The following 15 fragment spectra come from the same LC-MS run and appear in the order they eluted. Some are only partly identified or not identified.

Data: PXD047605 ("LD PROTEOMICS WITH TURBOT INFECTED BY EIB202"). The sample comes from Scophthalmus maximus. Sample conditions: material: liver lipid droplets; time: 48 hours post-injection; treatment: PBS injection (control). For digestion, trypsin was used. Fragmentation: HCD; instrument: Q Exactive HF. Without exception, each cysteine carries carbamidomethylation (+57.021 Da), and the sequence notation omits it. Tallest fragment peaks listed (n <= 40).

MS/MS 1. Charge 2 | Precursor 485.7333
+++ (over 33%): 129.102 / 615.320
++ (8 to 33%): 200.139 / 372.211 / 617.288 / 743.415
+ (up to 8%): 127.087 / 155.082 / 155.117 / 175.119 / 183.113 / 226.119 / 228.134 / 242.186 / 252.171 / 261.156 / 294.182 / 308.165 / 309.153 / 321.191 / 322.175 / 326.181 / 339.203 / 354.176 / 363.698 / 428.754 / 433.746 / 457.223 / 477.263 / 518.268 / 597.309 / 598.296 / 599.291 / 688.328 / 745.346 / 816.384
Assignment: GPAGAP(ox)GADGGK
Assignment confidence: 0.70
Not ruled out: none close
Explained peaks: a2 (127.09), y1-H2O (129.10), b2 (155.08), b3 (226.12), y3 (261.16), a5 (326.18), b5 (354.18), y11++ (457.22), y7 (617.29), y8 (688.33), y9 (745.35), y10 (816.38)

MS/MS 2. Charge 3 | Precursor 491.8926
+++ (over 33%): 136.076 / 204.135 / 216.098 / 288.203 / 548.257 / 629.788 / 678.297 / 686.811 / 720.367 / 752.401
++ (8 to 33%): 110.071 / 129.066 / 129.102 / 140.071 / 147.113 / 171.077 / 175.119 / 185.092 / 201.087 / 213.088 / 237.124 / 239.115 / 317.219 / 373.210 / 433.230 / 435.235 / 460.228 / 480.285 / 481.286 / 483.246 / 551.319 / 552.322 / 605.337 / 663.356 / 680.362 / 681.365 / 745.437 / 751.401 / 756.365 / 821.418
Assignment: TNYN(deam)DRYEEIR
Assignment confidence: 0.90
Not ruled out: none close
Calculated mass: 1472.6532 Da; Order taken from the database: N4-D5, R6-E9
Explained peaks: immonium Y (136.08), y1 (175.12), b2 (216.10), y2 (288.20), y6++ (433.23), y8++ (548.26), y9++ (629.79), y10-NH3++ (678.30), y10++ (686.81)

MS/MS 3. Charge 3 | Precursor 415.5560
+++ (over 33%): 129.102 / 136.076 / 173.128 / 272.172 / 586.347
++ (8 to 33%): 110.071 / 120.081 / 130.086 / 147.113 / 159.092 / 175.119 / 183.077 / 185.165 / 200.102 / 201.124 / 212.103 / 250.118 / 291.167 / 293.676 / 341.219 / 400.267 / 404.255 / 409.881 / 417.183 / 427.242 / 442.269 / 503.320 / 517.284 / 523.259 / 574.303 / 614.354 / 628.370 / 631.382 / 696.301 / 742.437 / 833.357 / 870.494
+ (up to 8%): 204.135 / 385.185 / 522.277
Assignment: PNYQGVWKPR
Assignment confidence: 0.99
Not ruled out: none close
Calculated mass: 1243.6462 Da; Order taken from the database: G5-V6
Explained peaks: immonium Y (136.08), immonium W (159.09), y1 (175.12), b2 (212.10), y2 (272.17), y4++ (293.68), y3 (400.27), precursor-NH3+++ (409.88), y7-NH3++ (427.24), y8++ (517.28), y9++ (574.30), y4 (586.35), y6 (742.44), y7 (870.49)

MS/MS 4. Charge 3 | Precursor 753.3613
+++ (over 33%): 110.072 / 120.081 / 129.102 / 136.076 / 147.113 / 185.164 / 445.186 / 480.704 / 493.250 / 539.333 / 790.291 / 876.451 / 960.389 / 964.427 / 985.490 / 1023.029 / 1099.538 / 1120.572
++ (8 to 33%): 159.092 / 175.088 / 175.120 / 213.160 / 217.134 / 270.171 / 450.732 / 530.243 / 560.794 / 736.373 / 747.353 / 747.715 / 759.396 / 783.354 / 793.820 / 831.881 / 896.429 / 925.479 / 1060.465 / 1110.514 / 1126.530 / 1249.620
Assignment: VM(ox)DPDSEVAVVNPEAADLVDR selected as M+1
Assignment confidence: 0.85
Not ruled out: VMDP(ox)DSEVAVVNPEAADLVDR selected as M+1 - 0.05
The peaks do not settle the modification site.
Calculated mass: 2256.0580 Da; Order taken from the database: V1-E7, V8-A9, P13-E14, A15-D20
Explained peaks, taking the likeliest candidate: y1 (175.12), y9++ (493.25), precursor-NH3+++ (747.35), y7 (759.40), b7 (790.29), b9 (960.39), y9 (985.49), y10 (1099.54)

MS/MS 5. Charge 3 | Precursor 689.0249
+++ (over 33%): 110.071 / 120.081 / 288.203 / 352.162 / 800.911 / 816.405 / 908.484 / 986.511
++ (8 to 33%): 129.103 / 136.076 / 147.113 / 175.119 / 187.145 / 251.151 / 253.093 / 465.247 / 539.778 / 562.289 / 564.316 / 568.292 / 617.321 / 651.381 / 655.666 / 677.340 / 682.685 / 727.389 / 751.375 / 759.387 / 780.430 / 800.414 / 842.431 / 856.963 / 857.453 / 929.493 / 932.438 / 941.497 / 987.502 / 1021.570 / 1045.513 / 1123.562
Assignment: VDHLVFMVHGIGPVCDLR selected as M+1
Assignment confidence: 0.99
Not ruled out: none close
Calculated mass: 2063.0445 Da; Order taken from the database: P13-D16
Explained peaks: immonium H (110.07), immonium F (120.08), y1 (175.12), internal HL (251.15), internal DH (253.09), y2 (288.20), b3 (352.16), b4 (465.25), b9++ (539.78), y10++ (562.29), b5 (564.32), b10++ (568.29), y16+++ (617.32), y17+++ (655.67), y12++ (677.34), precursor-H2O+++ (682.69), y6 (759.39), y14++ (800.41), y14++ 13C (800.91), y7 (816.41), b7 (842.43), y15++ (856.96), y8 (929.49), b8 (941.50), y9 (986.51), y10 (1123.56)

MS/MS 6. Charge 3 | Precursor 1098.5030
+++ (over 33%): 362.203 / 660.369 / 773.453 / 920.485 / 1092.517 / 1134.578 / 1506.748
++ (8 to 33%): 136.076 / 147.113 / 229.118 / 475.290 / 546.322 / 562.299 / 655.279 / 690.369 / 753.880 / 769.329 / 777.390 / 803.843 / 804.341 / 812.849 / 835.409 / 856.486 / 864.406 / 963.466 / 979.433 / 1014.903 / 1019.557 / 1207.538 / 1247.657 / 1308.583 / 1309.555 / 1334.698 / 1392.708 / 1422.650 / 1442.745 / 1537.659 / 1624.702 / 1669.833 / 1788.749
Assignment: LDPVHQSWEDTNDSYN(deam)GSLDVM(ox)LNAISQK
Assignment confidence: 0.90
Not ruled out: none close
Calculated mass: 3292.4830 Da; Order taken from the database: L1-D2, P3-H5, Q6-S7, N12-D13, N16-G17, S27-Q28
Explained peaks: immonium Y (136.08), y1 (147.11), b2 (229.12), y3 (362.20), y4 (475.29), y5 (546.32), b5 (562.30), y6 (660.37), y14++ (753.88), b13++ (769.33), y7 (773.45), b7 (777.39), b14-H2O++ (803.84), b14-NH3++ (804.34), b14++ (812.85), y15++ (835.41), y8-CH4SO (856.49), y8 (920.49), b8 (963.47), b18-H2O++ (1014.90), y9 (1019.56), b9 (1092.52), y10 (1134.58), b10 (1207.54), y11 (1247.66), b11 (1308.58), y12 (1334.70), y14-CH4SO (1442.75), y14 (1506.75), b13 (1537.66), b14 (1624.70), y15 (1669.83)

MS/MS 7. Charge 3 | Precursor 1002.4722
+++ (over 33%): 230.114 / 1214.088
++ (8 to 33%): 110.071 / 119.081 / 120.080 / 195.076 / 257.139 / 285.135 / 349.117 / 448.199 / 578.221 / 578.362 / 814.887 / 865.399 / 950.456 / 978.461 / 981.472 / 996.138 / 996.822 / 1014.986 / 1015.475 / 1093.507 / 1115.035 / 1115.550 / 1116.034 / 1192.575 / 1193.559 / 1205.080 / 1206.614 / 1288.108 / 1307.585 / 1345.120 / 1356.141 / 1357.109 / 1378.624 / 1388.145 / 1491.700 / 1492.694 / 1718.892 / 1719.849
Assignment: TQSNM(ox)PTSLEGLTHLADVDLSCNDLTR selected as M+1
Assignment confidence: 0.99
Not ruled out: none close
Calculated mass: 3003.3914 Da; Order taken from the database: T1-Q2, S3-M5, P6-T7, S8-L9, G11-T13, S21-R27
Explained peaks: immonium H (110.07), b2 (230.11), internal SNM(ox) (349.12), b5 (578.22), y14++ (814.89), y7 (865.40), y17++ (950.46), y8 (978.46), precursor-H2O+++ (996.14), y18++ (1014.99), y9 (1093.51), y20++ (1115.04), y10 (1192.58), y22-H2O++ (1205.08), y22++ (1214.09), y11 (1307.59), b25-H2O++ (1356.14), y12 (1378.62), y25++ (1388.15), y13 (1491.70), y13 13C (1492.69)

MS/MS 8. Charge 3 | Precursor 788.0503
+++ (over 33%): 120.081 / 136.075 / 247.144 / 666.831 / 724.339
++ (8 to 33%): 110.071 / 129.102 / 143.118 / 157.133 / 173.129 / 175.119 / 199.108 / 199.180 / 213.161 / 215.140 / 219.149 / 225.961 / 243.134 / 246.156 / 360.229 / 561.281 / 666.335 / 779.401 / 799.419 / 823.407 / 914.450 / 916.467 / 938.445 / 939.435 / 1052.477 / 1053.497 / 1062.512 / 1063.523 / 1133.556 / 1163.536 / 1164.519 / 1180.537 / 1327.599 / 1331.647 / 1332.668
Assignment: VFLALANSM(ox)AFQNDVYEWAR selected as M+1
Assignment confidence: 0.98
Not ruled out: none close
Calculated mass: 2360.1260 Da; Order taken from the database: V1-F2, A4-A10, E17-W18
Explained peaks: immonium F (120.08), immonium Y (136.08), y1 (175.12), a2 (219.15), y2 (246.16), b2 (247.14), b3 (360.23), y4 (561.28), y5 (724.34), y6 (823.41), y7 (938.45), y8 (1052.48), y9 (1180.54), y10 (1327.60)

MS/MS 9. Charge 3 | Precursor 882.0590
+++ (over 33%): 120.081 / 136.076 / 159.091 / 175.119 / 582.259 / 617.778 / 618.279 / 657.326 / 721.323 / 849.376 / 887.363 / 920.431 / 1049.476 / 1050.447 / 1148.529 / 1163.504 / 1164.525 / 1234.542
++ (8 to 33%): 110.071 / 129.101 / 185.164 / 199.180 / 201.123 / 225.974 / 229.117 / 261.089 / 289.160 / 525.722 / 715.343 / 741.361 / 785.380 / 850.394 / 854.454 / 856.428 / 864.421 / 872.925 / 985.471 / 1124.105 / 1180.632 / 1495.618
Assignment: DLHDMFQYLAMEVEAQGEM(ox)VNR selected as M+2
Assignment confidence: 0.99
Not ruled out: none close
Calculated mass: 2641.1611 Da; Order taken from the database: D1-L2, H3-Q7, M11-E12, G17-V20
Explained peaks: immonium H (110.07), immonium F (120.08), immonium Y (136.08), y1 (175.12), a2 (201.12), b2 (229.12), internal ME (261.09), y2 (289.16), b8++ (525.72), b9++ (582.26), b10++ (617.78), b10++ 13C (618.28), y6-CH4SO (657.33), y6 (721.32), y7-CH4SO (785.38), y7 (849.38), b7 (887.36), y8 (920.43), y9-CH4SO (985.47), y9 (1049.48), b8 (1050.45), y10 (1148.53), b9 (1163.50), b10 (1234.54)

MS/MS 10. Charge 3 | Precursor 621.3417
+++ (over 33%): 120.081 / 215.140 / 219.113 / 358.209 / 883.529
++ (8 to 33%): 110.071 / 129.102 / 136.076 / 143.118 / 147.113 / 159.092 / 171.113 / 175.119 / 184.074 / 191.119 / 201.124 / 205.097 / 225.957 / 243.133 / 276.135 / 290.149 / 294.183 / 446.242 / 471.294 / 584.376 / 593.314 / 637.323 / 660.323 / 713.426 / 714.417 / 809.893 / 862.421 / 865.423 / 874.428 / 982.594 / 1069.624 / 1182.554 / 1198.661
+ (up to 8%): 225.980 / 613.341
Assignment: FAAVGFAESVGLELLAT(-h2o)GK
Assignment confidence: 0.85
Not ruled out: none close
Calculated mass: 1860.9985 Da; Order taken from the database: F1-A2, V4-G5, G11-L12, A16-G18
Explained peaks: immonium F (120.08), y1-H2O (129.10), internal AV-CO (143.12), y1 (147.11), internal AV (171.11), a2 (191.12), internal GF (205.10), internal LE-CO (215.14), b2 (219.11), internal LE (243.13), internal GFA (276.14), b3 (290.15), y4 (358.21), b5 (446.24), y5 (471.29), y6 (584.38), b6 (593.31), y7 (713.43), b9-H2O (862.42), y9 (883.53), y10 (982.59), y11 (1069.62), y12 (1198.66)

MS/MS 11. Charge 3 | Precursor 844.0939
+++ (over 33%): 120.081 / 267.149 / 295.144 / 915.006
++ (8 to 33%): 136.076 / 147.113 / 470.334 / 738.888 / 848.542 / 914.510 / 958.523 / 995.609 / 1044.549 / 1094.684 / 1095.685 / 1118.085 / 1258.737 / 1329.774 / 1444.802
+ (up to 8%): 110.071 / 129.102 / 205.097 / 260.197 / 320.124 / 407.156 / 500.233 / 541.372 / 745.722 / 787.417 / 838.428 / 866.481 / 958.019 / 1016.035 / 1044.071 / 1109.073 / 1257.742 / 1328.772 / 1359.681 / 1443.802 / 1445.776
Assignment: FFFGDSPSSLDAYVFGHLAPILK selected as M+2
Assignment confidence: 0.90
Not ruled out: none close
Calculated mass: 2527.2787 Da; Order taken from the database: F3-D5, P7-L10, G16-L18, P20-I21
Explained peaks: immonium H (110.07), immonium F (120.08), y1-H2O (129.10), immonium Y (136.08), y1 (147.11), internal FG (205.10), y2 (260.20), a2 (267.15), b2 (295.14), internal FGD (320.12), internal FGDS (407.16), y4 (470.33), internal PSSLD (500.23), y5 (541.37), y8 (848.54), y17++ (914.51), y17++ 13C (915.01), y18++ (958.02), y18++ 13C (958.52), y9 (995.61), y10 (1094.68), y10 13C (1095.69), y21-NH3++ (1109.07), y11 (1257.74), y11 13C (1258.74), y12 (1328.77), y12 13C (1329.77), y13 (1443.80), y13 13C (1444.80)

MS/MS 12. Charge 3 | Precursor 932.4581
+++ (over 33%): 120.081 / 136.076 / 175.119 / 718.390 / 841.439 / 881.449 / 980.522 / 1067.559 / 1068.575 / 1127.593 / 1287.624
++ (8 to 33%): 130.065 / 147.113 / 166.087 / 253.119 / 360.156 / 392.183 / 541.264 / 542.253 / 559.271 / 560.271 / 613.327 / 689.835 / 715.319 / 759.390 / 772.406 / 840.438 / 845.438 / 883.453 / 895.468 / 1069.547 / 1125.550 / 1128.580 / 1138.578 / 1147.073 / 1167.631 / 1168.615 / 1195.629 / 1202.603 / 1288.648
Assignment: QTEVTPQDENEENLVNIFNFWVK selected as M+2
Assignment confidence: 0.55
Not ruled out: none close
Explained peaks: immonium F (120.08), y1 (147.11), b5-H2O (541.26), b5 (559.27), b5 13C (560.27), y6 (840.44), y6 13C (841.44), y14++ (883.45), y8 (1067.56)

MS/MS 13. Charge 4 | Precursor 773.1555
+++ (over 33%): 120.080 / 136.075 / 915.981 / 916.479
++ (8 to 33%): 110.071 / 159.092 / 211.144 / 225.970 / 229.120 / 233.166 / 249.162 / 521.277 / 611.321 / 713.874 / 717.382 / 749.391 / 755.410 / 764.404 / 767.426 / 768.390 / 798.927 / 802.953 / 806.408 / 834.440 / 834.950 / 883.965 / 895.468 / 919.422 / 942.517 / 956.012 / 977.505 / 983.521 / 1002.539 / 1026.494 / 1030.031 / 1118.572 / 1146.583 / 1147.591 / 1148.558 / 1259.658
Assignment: YLLHDLVEYIYAVAHRPFM(ox)PYPLPR
Assignment confidence: 0.80
Not ruled out: none close
Explained peaks: immonium H (110.07), immonium F (120.08), immonium Y (136.08), internal PL (211.14), internal DL (229.12), a2 (249.16), y11++ (713.87), y12++ (749.39), b6 (755.41), y13++ (798.93), y14++ (834.44), y14++ 13C (834.95), y15++ (915.98), y15++ 13C (916.48), b8 (983.52), y18++ (1118.57), b9 (1146.58), b9 13C (1147.59), b10 (1259.66)

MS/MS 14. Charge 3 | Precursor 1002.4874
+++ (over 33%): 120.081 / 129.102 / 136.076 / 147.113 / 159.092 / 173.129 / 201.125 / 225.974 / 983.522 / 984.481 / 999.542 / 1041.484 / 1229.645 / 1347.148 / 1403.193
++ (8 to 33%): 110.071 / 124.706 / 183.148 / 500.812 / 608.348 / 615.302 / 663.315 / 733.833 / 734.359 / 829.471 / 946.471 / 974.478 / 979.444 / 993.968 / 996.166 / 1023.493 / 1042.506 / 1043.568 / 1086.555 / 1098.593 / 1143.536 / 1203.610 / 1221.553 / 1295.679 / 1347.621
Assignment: SILGGEYDALPEQAFYMVGPIEEVVEK and a sodium ion in place of a proton (+21.982 Da), position not fixed by the fragments
Assignment confidence: 0.40
Not ruled out: none close
Explained peaks: immonium F (120.08), y1-H2O (129.10), immonium Y (136.08), y1 (147.11), a2 (173.13), b2 (201.13), y17++ (993.97), y9 (999.54), y10 (1098.59), y20++ (1143.54), y11 (1229.65), y25++ (1403.19)

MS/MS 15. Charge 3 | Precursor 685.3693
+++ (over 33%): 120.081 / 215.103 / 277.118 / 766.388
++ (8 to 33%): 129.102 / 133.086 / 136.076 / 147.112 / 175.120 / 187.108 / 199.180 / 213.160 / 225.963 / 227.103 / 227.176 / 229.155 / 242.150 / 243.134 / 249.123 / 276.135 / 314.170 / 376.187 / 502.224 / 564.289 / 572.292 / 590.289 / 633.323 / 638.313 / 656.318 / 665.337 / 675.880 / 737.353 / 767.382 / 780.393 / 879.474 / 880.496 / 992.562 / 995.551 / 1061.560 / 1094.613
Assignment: GAFGNLALLGM(ox)ILTTANFGR selected as M+1
Assignment confidence: 0.90
Not ruled out: none close
Calculated mass: 2052.0826 Da; Order taken from the database: G1-F3, G4-M11, A16-G19
Explained peaks: immonium F (120.08), y1 (175.12), b3 (276.14), y5 (564.29), y11-NH3++ (590.29), y6 (665.34), y7 (766.39), y8 (879.47), y17-H2O++ (880.50), y9 (992.56), b11 (1061.56)